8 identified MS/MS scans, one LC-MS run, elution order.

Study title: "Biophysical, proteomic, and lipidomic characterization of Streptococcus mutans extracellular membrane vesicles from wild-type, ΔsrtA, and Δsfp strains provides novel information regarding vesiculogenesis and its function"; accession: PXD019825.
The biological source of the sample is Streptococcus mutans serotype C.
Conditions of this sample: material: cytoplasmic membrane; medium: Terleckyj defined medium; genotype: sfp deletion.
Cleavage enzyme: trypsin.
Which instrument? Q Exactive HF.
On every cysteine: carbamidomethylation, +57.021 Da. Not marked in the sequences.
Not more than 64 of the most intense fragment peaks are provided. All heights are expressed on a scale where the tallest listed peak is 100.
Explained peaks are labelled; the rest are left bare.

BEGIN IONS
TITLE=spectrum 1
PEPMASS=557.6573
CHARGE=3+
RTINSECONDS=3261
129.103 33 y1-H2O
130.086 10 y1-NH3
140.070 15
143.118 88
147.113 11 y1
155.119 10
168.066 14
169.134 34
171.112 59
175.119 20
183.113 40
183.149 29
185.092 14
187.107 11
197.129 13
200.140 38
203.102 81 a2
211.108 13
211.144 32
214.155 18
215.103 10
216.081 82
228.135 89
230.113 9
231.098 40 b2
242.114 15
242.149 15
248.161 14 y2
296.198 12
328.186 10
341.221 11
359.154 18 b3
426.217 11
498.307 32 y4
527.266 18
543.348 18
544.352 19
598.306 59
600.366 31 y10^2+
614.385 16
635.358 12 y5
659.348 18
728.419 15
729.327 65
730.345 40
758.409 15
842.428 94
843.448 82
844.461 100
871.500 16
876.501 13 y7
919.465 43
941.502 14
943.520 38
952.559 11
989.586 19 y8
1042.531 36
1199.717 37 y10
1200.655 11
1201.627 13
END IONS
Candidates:
  TEQLPLLQLHHITK (0.99)
Further peaks fit a co-eluting peptide: INLQGTTVLMATHNR (3+), giving 175.119 is y1, 228.135 is b2, 426.217 is y3, 527.266 is y4, 598.306 is y5, 842.428 is y7, 941.502 is y8

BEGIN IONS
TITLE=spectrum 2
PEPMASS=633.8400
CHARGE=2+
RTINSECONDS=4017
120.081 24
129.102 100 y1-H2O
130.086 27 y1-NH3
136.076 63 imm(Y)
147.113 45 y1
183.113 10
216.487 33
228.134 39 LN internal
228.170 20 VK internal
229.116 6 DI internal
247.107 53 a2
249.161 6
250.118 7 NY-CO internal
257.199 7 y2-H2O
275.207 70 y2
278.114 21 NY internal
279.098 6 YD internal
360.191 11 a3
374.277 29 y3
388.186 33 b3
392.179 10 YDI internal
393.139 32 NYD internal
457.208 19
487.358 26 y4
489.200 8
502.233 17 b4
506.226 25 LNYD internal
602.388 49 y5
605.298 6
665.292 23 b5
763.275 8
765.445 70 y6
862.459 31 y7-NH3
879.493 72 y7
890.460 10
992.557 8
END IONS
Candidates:
  (-17.03)-QYLNYDIVKK (0.99)

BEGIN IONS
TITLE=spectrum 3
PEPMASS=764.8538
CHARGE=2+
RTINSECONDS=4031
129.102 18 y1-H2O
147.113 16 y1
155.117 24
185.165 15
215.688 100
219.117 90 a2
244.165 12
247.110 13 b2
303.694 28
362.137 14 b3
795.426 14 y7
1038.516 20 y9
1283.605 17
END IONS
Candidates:
  M(+15.99)VDEGWTYEAALK (0.90)

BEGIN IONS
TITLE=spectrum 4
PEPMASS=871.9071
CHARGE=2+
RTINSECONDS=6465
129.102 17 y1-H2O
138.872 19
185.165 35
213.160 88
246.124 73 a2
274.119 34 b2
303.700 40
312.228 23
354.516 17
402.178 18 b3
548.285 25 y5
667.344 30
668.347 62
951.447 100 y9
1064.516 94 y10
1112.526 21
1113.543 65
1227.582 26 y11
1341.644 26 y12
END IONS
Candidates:
  SWQNYISNAMAQAMK (0.90)

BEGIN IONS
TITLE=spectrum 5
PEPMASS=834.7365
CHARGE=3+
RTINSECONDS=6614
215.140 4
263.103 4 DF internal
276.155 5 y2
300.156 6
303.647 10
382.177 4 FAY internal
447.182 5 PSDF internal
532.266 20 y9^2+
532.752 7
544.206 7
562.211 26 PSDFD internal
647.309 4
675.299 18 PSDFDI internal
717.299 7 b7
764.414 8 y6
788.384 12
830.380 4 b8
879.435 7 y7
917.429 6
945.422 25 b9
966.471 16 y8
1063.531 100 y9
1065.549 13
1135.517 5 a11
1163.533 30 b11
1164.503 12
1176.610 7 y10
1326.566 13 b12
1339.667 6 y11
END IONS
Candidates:
  ADKETGDIDFAYLPSDFDIIEK (0.90)

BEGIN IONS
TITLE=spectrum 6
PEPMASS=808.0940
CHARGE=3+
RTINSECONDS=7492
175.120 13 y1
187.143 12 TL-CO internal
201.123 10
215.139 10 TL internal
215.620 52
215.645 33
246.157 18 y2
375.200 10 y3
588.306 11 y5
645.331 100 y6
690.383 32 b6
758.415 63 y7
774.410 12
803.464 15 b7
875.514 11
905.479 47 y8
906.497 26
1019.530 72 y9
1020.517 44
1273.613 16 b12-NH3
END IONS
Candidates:
  KETFALLAADETLNFIGNVEAR (0.90)

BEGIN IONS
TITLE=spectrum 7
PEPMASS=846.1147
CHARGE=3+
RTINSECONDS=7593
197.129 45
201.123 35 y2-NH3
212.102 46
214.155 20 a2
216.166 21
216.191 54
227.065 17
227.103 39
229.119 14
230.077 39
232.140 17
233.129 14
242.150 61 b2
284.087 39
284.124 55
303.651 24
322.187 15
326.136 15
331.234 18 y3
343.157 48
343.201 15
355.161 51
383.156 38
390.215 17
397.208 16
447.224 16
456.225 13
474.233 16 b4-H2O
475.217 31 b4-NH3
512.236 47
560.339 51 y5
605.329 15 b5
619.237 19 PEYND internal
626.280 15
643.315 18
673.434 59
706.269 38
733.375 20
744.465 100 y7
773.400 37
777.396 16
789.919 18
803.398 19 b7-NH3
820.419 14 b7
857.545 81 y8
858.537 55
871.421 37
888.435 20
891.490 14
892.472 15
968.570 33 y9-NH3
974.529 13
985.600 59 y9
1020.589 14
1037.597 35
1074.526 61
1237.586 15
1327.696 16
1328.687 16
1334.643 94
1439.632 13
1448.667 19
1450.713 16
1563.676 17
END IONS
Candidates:
  QLSYLQSPEYNDLQLALTQLAK (0.90)

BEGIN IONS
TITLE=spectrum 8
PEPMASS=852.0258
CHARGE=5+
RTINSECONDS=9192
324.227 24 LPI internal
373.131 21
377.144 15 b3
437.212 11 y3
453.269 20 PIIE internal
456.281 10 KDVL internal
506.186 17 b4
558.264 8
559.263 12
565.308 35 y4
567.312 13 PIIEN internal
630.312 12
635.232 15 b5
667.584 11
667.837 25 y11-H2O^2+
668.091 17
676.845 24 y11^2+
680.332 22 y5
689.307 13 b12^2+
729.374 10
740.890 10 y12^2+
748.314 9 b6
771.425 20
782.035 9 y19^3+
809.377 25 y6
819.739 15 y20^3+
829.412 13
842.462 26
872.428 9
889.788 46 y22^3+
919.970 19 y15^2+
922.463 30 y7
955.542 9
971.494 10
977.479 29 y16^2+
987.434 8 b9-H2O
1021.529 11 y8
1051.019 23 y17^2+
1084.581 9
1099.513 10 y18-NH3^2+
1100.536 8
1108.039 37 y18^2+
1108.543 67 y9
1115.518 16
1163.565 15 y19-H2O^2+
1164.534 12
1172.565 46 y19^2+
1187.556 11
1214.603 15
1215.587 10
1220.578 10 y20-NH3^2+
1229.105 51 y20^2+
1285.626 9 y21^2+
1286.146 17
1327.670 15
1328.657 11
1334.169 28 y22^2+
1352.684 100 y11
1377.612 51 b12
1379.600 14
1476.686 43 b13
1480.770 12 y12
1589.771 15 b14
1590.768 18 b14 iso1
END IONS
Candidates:
  DFNEEIASVEKDVLPIIENFDTQEKPFSVLEDKFDR (0.99)